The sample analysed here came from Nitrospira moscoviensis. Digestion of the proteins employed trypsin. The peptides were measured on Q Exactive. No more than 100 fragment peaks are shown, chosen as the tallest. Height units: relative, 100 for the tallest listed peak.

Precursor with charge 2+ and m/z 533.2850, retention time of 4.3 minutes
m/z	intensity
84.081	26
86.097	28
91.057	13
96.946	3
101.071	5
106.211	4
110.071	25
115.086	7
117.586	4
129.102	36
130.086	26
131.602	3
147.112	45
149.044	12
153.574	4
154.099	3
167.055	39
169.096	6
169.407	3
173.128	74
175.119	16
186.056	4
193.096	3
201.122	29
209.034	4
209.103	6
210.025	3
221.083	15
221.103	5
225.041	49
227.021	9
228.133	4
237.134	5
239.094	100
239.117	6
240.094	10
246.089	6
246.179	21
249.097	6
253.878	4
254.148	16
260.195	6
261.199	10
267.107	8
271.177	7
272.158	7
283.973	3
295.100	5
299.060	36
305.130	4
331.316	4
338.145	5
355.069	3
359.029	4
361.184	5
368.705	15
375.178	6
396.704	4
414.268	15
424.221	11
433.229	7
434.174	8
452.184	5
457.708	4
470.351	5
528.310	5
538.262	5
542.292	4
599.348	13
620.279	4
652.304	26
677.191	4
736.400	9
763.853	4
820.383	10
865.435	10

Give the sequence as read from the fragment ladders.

In neutral form, the 2+ precursor at m/z 533.2850 has a mass of 1064.555 Da.

Starting from water plus a proton (19.018), the y series reads from the C-terminus:
y1 147.112: +128.094 = K
y2 246.179: +99.067 = V
y4 414.268: +168.089 = a gap that may be A + P (this step gives no order)
y5 528.310: +114.042 = N
y6 599.348: +71.038 = A
y7 736.400: +137.052 = H
y8 865.435: +129.035 = E
Subtract the last y ion from the whole peptide (MH+): 200.13 = a gap that may be L/I + S, or T + V (this step gives no order)

b ladder, read from the N-terminal end, beginning with a proton (1.007):
b2 201.122: +200.115 = a gap that may be L/I + S, or T + V (this step gives no order)
b(n) 538.262: +337.140 = an unresolved gap
b(n) 652.304: +114.042 = N
b(n) 820.383: +168.079 = a gap that may be A + P (this step gives no order)
Gap between the last b ion and the whole peptide (MH+, less water): 227.17 = a gap that may be K + V (this step gives no order)

Partial sequence: [200.115]EHAN[168.079]VK.

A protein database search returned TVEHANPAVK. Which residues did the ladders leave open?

Gap 200.115 -> TV (200.116)
Gap 168.079 -> PA (168.090)
Its calculated mass is 1064.561 Da, and the precursor gives 1064.555.

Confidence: very high, 99%
Ion assignments: Imm-K-NH3 (84.081); Imm-H (110.071); y1-H2O (129.102); y1-NH3 (130.086); y1 (147.112); a2 (173.128); b2 (201.122); y2 (246.179); int(EHA) (338.145); y7²⁺ (368.705); b7²⁺ (375.178); y4 (414.268); y8-H2O²⁺ (424.221); y8²⁺ (433.229); int(EHAN) (452.184); y5 (528.310); b5 (538.262); y6 (599.348); b6 (652.304); y7 (736.400); b8 (820.383); y8 (865.435)